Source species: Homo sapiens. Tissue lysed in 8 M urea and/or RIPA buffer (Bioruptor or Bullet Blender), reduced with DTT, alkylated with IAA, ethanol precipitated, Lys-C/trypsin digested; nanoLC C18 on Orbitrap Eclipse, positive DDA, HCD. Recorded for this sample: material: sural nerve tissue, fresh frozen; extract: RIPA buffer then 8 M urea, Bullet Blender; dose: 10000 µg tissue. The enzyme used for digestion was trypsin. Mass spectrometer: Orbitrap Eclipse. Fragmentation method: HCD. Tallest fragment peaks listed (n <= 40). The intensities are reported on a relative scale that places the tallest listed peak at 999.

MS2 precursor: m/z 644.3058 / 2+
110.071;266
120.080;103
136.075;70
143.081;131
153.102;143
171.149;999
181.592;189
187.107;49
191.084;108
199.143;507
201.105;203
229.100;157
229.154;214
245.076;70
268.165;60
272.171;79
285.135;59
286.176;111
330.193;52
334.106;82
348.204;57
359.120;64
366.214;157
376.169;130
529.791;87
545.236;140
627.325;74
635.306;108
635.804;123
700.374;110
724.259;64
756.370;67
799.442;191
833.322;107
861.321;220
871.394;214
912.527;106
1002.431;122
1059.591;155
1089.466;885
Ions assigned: a2 at 171.149, y9 at 1089.466, b2 at 199.143, Imm-H at 110.071, y2 at 229.154, y7 at 871.394, y3 at 366.214, y9++ at 545.236, p-H2O++ iso1 at 635.804, y8 at 1002.431, b3 at 286.176, p-H2O++ at 635.306, Imm-F at 120.080, internal SMD at 334.106, y5 at 627.325, internal DE at 245.076, y6 at 756.370, internal DEN at 359.120, b3-H2O at 268.165, internal FH at 285.135, y3-H2O at 348.204, internal VS at 187.107
Peptide: VVSMDENFHPL (0.99)
Modified residues: none | Molecular formula: C57H86N14O18S | Monoisotopic mass: 1286.5965 Da | Mass error: +0.4 ppm | Matched intensity: 66% | Cleavages seen: 7 of 10 | Protein match: Alpha-2-macroglobulin (A2M, P01023) | Residues: 148-158 | Protein's organism: Homo sapiens | Observed mass: 1286.597 Da | Peptide ends: one end was not made by the enzyme | Stretches of unproven order: N7-F8, P10-L11